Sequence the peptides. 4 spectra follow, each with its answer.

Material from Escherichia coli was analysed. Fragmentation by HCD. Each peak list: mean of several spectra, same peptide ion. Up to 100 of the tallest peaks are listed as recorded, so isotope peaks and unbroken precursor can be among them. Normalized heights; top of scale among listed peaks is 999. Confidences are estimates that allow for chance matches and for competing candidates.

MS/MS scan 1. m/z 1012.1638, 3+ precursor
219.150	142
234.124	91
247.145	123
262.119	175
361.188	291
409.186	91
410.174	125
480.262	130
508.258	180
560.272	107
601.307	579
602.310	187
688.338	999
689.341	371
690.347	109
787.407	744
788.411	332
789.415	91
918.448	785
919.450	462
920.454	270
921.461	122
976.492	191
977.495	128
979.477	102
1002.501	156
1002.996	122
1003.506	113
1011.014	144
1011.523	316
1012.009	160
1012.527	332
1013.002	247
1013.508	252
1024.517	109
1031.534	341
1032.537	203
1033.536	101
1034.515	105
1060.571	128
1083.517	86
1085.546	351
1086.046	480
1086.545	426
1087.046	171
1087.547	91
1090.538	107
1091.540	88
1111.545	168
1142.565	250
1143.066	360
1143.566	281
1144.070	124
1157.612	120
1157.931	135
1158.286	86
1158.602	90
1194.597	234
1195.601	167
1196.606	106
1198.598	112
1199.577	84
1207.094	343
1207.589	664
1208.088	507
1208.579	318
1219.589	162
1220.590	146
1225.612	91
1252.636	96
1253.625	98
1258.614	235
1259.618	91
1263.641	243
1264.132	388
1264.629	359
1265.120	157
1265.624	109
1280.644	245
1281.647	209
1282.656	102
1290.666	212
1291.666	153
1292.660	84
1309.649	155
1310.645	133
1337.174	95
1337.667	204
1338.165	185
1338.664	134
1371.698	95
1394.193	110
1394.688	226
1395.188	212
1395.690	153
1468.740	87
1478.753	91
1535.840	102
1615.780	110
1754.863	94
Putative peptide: VFNFIEN(+0.98)PYRPVTFDYLMVSPQNSR
Match probability: 85%
Also possible: VFN(+0.98)FIENPYRPVTFDYLMVSPQNSR [15%]
Mods: deamidation on N7; Cleavages seen: 11 of 24
Peak identities for the leading candidate: 219.150 a2, 234.124 int(FN-CO), 247.145 b2, 262.119 int(FN), 361.188 b3, 409.186 int(FNF), 480.262 a4, 508.258 b4, 560.272 int(PVTFD), 601.307 y5, 602.310 y5+i, 688.338 y6, 689.341 y6+i, 690.347 y6+2i, 787.407 y7, 788.411 y7+i, 789.415 y7+2i, 918.448 y8, 919.450 y8+i, 920.454 y8+2i, 921.461 y8+3i, 1031.534 y9, 1032.537 y9+i, 1033.536 y9+2i, 1085.546 y18(2+), 1086.046 y18(2+)+i, 1086.545 y18(2+)+2i, 1087.046 y18(2+)+3i, 1194.597 y10, 1195.601 y10+i, 1196.606 y10+2i, 1207.589 y20(2+), 1208.088 y20(2+)+i, 1208.579 y20(2+)+2i, 1337.667 y22(2+), 1338.165 y22(2+)+i, 1338.664 y22(2+)+2i, 1394.688 y23(2+), 1395.188 y23(2+)+i, 1395.690 y23(2+)+2i

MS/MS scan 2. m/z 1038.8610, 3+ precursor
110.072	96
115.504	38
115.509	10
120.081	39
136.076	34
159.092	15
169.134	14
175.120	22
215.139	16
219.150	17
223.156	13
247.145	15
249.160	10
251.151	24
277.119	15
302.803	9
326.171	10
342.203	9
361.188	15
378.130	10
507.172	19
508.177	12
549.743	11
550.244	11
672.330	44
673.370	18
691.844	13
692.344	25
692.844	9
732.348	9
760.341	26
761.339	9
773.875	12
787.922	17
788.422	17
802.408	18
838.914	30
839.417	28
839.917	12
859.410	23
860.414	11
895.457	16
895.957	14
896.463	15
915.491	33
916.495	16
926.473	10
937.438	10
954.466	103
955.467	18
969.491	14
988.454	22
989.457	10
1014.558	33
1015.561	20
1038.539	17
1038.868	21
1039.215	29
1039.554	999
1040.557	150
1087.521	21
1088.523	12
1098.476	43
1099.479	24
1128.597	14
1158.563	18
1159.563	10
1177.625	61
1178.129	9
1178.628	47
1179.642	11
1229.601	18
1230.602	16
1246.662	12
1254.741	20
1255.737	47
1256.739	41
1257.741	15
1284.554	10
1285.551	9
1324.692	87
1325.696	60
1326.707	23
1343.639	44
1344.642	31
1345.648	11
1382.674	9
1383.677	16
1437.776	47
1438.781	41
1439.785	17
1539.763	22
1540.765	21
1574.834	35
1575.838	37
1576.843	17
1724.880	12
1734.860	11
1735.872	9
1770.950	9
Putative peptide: VFNFDHVEVAAN(+0.98)PVHLFYVLEQQIER
Match probability: 99%
Mods: deamidation on N12; Cleavages seen: 19 of 25
Peak identities: 110.072 immonium H, 120.081 immonium F, 136.076 immonium Y, 175.120 y1, 219.150 a2, 223.156 int(HL-CO), 247.145 b2, 251.151 int(HL), 342.203 int(VLE), 361.188 b3, 673.370 y5, 732.348 a6, 760.341 b6, 761.339 b6+i, 787.922 y12(2+), 788.422 y12(2+)+i, 802.408 y6, 859.410 b7, 860.414 b7+i, 915.491 y7, 916.495 y7+i, 969.491 b17(2+), 988.454 b8, 989.457 b8+i, 1014.558 y8, 1015.561 y8+i, 1038.868 prec(3+), 1039.215 prec(3+)+i, 1087.521 b9, 1088.523 b9+i, 1128.597 y19(2+), 1158.563 b10, 1159.563 b10+i, 1177.625 y9, 1178.628 y9+i, 1179.642 y9+2i, 1229.601 b11, 1230.602 b11+i, 1246.662 y21(2+), 1324.692 y10, 1325.696 y10+i, 1326.707 y10+2i, 1437.776 y11, 1438.781 y11+i, 1439.785 y11+2i, 1574.834 y12, 1575.838 y12+i, 1576.843 y12+2i, 1770.950 y14

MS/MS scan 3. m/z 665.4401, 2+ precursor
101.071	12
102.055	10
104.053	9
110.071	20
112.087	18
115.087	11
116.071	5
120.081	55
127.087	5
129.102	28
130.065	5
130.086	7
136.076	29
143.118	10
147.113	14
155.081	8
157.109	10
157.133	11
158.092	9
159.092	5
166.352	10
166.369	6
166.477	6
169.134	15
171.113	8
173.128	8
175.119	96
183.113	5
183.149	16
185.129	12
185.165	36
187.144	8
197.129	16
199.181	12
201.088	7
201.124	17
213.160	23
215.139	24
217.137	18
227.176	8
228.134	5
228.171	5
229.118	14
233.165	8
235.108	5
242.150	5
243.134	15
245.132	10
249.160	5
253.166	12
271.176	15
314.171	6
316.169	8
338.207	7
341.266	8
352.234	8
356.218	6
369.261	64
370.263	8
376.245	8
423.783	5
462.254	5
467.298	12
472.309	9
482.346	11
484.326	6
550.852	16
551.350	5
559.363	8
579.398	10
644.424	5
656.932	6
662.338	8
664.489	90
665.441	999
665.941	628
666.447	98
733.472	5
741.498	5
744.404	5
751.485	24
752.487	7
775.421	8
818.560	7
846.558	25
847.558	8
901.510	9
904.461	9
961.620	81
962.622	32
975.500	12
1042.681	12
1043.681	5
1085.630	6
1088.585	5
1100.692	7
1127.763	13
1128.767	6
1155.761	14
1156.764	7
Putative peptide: VIRPLPGLPVIR
Match probability: 99%
Mods: none; Cleavages seen: 8 of 11
Peak identities: 112.087 immonium R-NH3, 127.087 int(PG-CO), 143.118 int(GL-CO), 155.081 int(PG), 157.109 y1-H2O, 158.092 y1-NH3, 169.134 int(PV-CO), 171.113 int(GL), 175.119 y1, 185.165 a2, 197.129 int(PV), 213.160 b2, 271.176 y2-NH3, 341.266 a3, 352.234 b3-NH3, 369.261 b3, 370.263 b3+i, 376.245 y7(2+), 423.783 b8(2+), 467.298 y4-NH3, 472.309 b9(2+), 484.326 y4, 550.852 y10-NH3(2+), 551.350 y10-NH3(2+)+i, 559.363 y10(2+), 579.398 b5, 656.932 prec-NH3(2+), 665.441 prec(2+), 665.941 prec(2+)+i, 666.447 prec(2+)+2i, 733.472 b7, 751.485 y7, 752.487 y7+i, 818.560 a8, 846.558 b8, 847.558 b8+i, 961.620 y9, 962.622 y9+i, 1042.681 b10, 1043.681 b10+i, 1100.692 y10-NH3, 1127.763 a11, 1128.767 a11+i, 1155.761 b11, 1156.764 b11+i

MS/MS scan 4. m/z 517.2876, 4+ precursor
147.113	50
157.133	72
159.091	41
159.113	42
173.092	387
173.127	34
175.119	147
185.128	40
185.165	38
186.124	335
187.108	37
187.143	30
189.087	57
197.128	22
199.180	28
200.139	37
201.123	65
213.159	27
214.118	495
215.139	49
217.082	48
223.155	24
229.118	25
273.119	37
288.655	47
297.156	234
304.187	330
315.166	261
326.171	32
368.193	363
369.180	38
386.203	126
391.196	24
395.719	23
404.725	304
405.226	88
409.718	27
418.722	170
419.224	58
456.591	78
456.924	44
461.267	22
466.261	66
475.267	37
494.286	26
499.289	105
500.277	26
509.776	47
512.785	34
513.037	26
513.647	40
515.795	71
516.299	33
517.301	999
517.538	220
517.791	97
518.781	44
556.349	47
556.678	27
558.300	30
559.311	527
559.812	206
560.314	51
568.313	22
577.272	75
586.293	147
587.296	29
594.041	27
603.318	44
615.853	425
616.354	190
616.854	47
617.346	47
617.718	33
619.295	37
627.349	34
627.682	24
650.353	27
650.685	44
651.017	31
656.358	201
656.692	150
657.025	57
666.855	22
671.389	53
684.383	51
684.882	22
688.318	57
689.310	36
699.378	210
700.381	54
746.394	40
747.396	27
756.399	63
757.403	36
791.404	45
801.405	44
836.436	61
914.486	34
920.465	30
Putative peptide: VSGRGELHLSVLIENMRR
Match probability: 99%
Mods: none; Cleavages seen: 10 of 17
Peak identities: 159.113 a2, 175.119 y1, 187.108 b2, 288.655 y4(2+), 409.718 y6(2+), 418.722 b8(2+), 419.224 b8(2+)+i, 456.591 y11(3+), 456.924 y11(3+)+i, 466.261 y7(2+), 475.267 b9(2+), 494.286 y12(3+), 509.776 b10-H2O(2+), 512.785 prec-H2O(4+), 513.037 prec-H2O(4+)+i, 558.300 y4-H2O, 559.311 y9(2+), 559.812 y9(2+)+i, 560.314 y9(2+)+2i, 568.313 b11(2+), 586.293 b6, 587.296 b6+i, 615.853 y10(2+), 616.354 y10(2+)+i, 616.854 y10(2+)+2i, 617.346 y10(2+)+3i, 627.349 y16(3+), 627.682 y16(3+)+i, 656.358 y17(3+), 656.692 y17(3+)+i, 657.025 y17(3+)+2i, 671.389 a7, 684.383 y11(2+), 684.882 y11(2+)+i, 688.318 y5-NH3, 689.310 y5-NH3+i, 699.378 b7, 700.381 b7+i, 801.405 y6-NH3, 836.436 b8, 914.486 y7-NH3